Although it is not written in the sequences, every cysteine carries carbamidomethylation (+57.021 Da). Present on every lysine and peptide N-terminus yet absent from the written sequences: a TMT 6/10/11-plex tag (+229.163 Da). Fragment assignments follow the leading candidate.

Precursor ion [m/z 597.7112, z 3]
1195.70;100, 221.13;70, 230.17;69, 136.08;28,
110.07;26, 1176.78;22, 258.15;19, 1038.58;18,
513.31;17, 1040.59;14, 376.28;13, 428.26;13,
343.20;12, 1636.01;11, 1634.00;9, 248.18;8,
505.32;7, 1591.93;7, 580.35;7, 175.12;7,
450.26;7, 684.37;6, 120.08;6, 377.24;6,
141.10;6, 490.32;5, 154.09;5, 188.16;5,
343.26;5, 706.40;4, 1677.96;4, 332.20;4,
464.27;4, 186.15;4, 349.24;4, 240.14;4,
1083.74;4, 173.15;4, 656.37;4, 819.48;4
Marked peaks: 376.28 = y1 +K, 505.32 = y2 +E, 343.26 = b1 +L, 230.17 = whole tag
Top candidate: LATSVLKDEK, probability 0.90
Mods: only the fixed ones
Molecular formula: C72[13C]12H146N15[15N]3O23
Calculated mass: 1790.1122 Da
Precursor error: -0.2 ppm
Explained intensity: 17%
Bond coverage: 3 of 9
Organism: Homo sapiens
Neutral mass: 1790.112 Da

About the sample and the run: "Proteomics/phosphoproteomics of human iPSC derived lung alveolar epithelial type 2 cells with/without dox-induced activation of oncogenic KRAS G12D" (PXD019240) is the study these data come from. Sample: Homo sapiens. Experimental condition: strain: iPSC line with NKX2-1 GFP and SFTPC tdTomato reporters; material: iPSC-derived alveolar epithelial type 2 cells; genotype: doxycycline-inducible KRAS G12D in AAVS1; extract: whole proteome; tmt mix: doxycycline vs vehicle. Enzyme used for proteolysis: trypsin. Which instrument? Q Exactive HF-X. Fragment m/z values are singly charged equivalents where a charge could be assigned, and as recorded otherwise.